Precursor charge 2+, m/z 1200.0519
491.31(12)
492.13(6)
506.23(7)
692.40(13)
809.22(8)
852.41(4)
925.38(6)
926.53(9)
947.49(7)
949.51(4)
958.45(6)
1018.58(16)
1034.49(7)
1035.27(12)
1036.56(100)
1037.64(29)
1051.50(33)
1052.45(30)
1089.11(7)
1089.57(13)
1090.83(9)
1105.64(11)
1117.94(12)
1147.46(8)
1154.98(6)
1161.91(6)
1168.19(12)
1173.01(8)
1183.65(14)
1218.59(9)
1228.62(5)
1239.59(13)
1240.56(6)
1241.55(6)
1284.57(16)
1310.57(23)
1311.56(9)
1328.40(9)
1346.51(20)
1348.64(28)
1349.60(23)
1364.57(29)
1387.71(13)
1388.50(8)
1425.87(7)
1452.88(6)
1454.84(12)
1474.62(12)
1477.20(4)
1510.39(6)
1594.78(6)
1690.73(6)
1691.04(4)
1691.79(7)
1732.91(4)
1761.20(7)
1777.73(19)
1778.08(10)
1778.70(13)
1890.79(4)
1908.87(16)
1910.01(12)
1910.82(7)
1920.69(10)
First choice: YQQATAAAAAAAAGMPGQFMPPMF (0.90)
Modified residues: none
Theoretical neutral mass: 2398.0908 Da
Mass error: -0.7 ppm
Explained intensity: 32%
Backbone bonds with an ion: 7 of 23
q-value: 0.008
From protein: Polyadenylate-binding protein, cytoplasmic and nuclear (PAB1, P04147)
Position in protein: 419-442
Species: Saccharomyces cerevisiae
Observed mass: 2398.089 Da
Specificity: one end was not made by the enzyme
Fragment assignments:
  491.31 y4+ or b4+
  947.49 b10+
  1018.58 b11+
  1034.49 y9-NH3+
  1051.50 y9+
  1089.57 b12+
  1239.59 y11+
  1240.56 y11+ 13C
  1310.57 y12+
  1311.56 y12+ 13C
  1348.64 b15+
  1349.60 b15+ 13C
  1364.57 y13-NH3+
  1594.78 y16+
  1777.73 b19+
  1908.87 y20+ or b20+

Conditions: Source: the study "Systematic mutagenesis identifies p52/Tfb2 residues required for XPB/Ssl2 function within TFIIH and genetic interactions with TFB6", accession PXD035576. organism=Saccharomyces cerevisiae. Conditions of this sample: material: Rad3-protein A immunoprecipitate (TFIIH) from whole-cell extract; medium: CSM minus leucine; extract: IgG pull-down, TEV elution, trypsin digest. Protease used: trypsin. Run on Orbitrap Eclipse. Fragment m/z values are accurate only to about 0.5.